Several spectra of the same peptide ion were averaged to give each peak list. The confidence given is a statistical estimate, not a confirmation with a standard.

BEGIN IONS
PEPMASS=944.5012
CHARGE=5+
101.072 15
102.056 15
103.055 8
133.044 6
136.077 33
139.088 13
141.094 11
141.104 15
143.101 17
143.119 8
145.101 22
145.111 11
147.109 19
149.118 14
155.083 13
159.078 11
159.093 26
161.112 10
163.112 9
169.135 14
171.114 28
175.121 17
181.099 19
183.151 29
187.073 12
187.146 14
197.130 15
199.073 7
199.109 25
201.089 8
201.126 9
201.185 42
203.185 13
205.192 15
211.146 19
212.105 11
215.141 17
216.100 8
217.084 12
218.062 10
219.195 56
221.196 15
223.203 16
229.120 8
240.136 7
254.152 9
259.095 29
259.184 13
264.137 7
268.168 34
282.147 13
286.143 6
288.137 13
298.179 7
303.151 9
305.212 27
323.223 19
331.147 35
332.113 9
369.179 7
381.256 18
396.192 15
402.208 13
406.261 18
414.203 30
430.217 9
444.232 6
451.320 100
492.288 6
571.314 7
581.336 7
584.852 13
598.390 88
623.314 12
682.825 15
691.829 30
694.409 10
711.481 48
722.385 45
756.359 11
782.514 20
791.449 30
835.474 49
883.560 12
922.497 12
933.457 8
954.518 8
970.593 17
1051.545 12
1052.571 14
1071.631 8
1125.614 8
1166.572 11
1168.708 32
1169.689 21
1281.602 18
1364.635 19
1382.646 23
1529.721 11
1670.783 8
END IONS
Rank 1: (itraq8)-TC(cam)GVLSEDDTFGTITIAEPIGIIC(cam)GIVPTTNPTSTAIFK(itraq8) 99%
Molecular formula: C195[13C]14H341N49[15N]2O67S2
Matched intensity: 45%
Bond coverage: 19 of 38
Organism: Escherichia coli
Order not shown by the fragments: C2-G3, G12-V27, P28-N31
Peak assignments:
imm E 102.056
imm C(cam) 133.044
int PIG 268.168
int PTS 286.143
int VPT 298.179
whole tag 305.212
int IC(cam)G 331.147
int SED 332.113
int PIGI 381.256
b1 406.261
int PTTN 414.203
int C(cam)GVL 430.217
int GIIC(cam) 444.232
y1 451.320
int PTSTAI 571.314
y8++ 584.852
y2 598.390
b3 623.314
y3 711.481
b4 722.385
y4 782.514
y12++ 791.449
b5 835.474
y5 883.560
b6 922.497
y6 970.593
b7 1051.545
y7 1071.631
b8 1166.572
y8 1168.708
b9 1281.602
b10-H2O 1364.635
b10 1382.646
b11 1529.721

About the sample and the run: Derived from Escherichia coli. Fragmentation was done with HCD.